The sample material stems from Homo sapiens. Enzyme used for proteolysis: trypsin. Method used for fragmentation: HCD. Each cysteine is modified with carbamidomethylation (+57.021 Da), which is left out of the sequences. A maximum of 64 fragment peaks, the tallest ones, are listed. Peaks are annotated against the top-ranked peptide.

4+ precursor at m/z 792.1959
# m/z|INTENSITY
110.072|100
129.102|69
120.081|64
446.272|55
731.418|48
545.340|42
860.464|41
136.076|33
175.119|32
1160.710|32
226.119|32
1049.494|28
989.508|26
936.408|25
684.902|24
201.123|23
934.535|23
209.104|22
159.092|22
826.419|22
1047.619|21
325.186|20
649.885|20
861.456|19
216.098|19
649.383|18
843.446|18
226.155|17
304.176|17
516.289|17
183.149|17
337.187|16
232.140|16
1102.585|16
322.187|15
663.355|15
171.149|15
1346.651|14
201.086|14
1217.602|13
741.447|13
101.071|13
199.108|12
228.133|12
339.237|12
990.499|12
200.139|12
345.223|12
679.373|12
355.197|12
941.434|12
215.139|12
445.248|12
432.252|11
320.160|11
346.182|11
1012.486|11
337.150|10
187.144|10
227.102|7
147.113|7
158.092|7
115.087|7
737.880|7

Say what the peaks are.
Q immonium: 101.071
H immonium: 110.072
y1-17: 158.092
W immonium: 159.092
y1: 175.119
internal-TI-28: 187.144
internal-PE-28: 199.108
internal-QV-28: 200.139
internal-VT: 201.123
internal-HA: 209.104
internal-TI: 215.139
internal-PQ: 226.119
b2: 226.155
internal-PE: 227.102
internal-QV: 228.133
y2: 232.140
internal-LHA: 322.187
internal-PQV: 325.186
b3-18: 337.187
internal-PLK: 339.237
y3: 345.223
b3: 355.197
b8^2+: 432.252
y4: 446.272
y5: 545.340
b12^2+: 649.383
b12^2+ isotope: 649.885
b6: 679.373
b13^2+: 684.902
y6: 731.418
y12^2+: 737.880
b14^2+: 741.447
y7: 860.464
b9: 934.535
y8: 989.508
b10: 1047.619
y9: 1102.585
b11: 1160.710
y11: 1346.651

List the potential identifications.
KPEPQVLAALLHALPLKEDLEEWVTIGR, near certain, 99%

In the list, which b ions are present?
b2, b3, b6, b8, b9, b10, b11, b12, b13 and b14.

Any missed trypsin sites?
Missed cleavages: 1; C-terminal to K17.